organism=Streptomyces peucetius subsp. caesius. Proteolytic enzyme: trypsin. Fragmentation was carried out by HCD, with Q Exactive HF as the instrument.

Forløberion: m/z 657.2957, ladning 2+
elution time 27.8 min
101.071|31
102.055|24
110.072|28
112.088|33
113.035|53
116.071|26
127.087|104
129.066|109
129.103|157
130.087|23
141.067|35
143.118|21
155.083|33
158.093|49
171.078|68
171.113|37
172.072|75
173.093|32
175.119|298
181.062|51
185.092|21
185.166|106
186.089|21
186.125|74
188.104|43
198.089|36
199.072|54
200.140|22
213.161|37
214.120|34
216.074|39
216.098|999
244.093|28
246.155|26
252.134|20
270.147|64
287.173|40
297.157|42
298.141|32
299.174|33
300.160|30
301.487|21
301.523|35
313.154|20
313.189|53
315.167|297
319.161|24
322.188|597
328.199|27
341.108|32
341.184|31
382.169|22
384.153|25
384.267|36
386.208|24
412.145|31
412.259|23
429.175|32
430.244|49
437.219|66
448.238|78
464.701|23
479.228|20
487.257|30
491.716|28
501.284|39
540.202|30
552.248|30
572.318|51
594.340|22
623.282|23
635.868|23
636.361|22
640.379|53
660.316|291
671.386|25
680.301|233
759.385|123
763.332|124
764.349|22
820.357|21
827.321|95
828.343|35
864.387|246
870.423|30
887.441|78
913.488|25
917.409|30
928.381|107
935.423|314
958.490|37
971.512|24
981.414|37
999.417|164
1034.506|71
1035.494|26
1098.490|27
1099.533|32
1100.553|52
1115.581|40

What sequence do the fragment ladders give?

At charge 2+, a precursor m/z of 657.2957 gives a neutral mass of 1312.577 Da.

y series read C-terminus first; origin at water plus a proton (19.018):
y1 175.119: +156.101 = R
y2 322.188: +147.069 = F
y3 437.219: +115.031 = D
y4 552.248: +115.029 = D
y5 623.282: +71.034 = A
y6 680.301: +57.019 = G
y7 827.321: +147.020 = M(+15.99)
y8 928.381: +101.060 = T
y9 999.417: +71.036 = A
y10 1098.490: +99.073 = V
From the last y ion to the intact peptide (MH+): 215.09 = maybe N + T, or Q + S; order not shown

b series, read from the N-terminus, beginning at a proton (1.007):
b2 216.098: +215.091 = maybe N + T, or Q + S; order not shown
b3 315.167: +99.069 = V
b4 386.208: +71.041 = A
b5 487.257: +101.049 = T

From these steps alone: [215.091]VATM(ox)GADDFR.

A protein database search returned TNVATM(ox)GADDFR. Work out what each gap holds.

215.091 = TN (calculated 215.091)
Calculated mass 1312.572 Da; observed 1312.577 Da.

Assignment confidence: 0.99
Fragment annotation:
175.12  y1 +R
322.19  y2 +F
437.22  y3 +D
552.25  y4 +D
623.28  y5 +A
680.30  y6 +G
827.32  y7 +M(ox)
928.38  y8 +T
464.70  y8^2
999.42  y9 +A
1098.49  y10 +V
216.10  b2 +TN
315.17  b3 +V
386.21  b4 +A
487.26  b5 +T
158.09  y1-17
864.39  y8-64
935.42  y9-64
981.41  y9-18
198.09  b2-18
199.07  b2-17
297.16  b3-18
298.14  b3-17
188.10  a2
287.17  a3
101.07  internal GA-28
129.07  internal GA
143.12  internal VA-28
155.08  internal AT-18
171.11  internal VA
173.09  internal AT
186.13  internal NV-28
214.12  internal NV
244.09  internal GAD
112.09  imm R-17